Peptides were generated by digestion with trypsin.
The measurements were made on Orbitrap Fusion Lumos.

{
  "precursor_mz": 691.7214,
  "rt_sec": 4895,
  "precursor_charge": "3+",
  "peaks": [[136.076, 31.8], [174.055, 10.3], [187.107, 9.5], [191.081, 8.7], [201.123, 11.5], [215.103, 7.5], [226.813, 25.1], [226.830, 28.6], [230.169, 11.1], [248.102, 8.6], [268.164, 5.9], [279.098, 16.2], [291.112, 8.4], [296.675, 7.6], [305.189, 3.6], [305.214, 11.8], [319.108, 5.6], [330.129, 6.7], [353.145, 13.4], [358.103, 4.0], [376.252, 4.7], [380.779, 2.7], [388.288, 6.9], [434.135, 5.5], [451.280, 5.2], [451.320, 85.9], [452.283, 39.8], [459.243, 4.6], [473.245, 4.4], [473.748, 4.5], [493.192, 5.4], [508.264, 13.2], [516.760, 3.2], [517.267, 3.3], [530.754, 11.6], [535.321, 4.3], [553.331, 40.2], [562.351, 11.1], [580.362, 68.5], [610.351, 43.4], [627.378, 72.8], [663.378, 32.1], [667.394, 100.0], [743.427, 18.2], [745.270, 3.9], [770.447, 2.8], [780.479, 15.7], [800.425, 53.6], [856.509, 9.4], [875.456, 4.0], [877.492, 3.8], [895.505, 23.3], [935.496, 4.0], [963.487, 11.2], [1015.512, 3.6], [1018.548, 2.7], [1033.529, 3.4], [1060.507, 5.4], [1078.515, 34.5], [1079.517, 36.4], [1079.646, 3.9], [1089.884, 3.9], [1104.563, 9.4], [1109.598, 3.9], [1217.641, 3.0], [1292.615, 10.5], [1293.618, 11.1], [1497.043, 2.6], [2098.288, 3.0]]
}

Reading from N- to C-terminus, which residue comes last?
K, lysine.

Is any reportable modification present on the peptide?
Yes. Modification list: a TMTpro tag on the N-terminus and a TMTpro tag on K13.

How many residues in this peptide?
The peptide has 13 residues.

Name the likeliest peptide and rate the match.
1. [TMTpro]-AWTPDASAILYEK[TMTpro] - 90%
2. [TMTpro]-AWTPDASALLYEK[TMTpro] - 5%
Leucine and isoleucine cannot be told apart here.

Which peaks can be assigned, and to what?
- 136.08: Y immonium
- 305.21: cleaved tag
- 376.25: b1
- 451.32: y1
- 562.35: y2-H2O
- 580.36: y2
- 663.38: b3
- 743.43: y3
- 856.51: y4
- 875.46: b5
- 1015.51: b7-H2O
- 1033.53: b7
- 1104.56: b8
- 1217.64: b9

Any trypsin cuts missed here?
No missed sites.

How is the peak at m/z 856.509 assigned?
mz=856.509; ion=y4; description=the last 4 residues (LYEK), charge 1+

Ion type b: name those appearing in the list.
b1, b3, b5, b7, b8 and b9.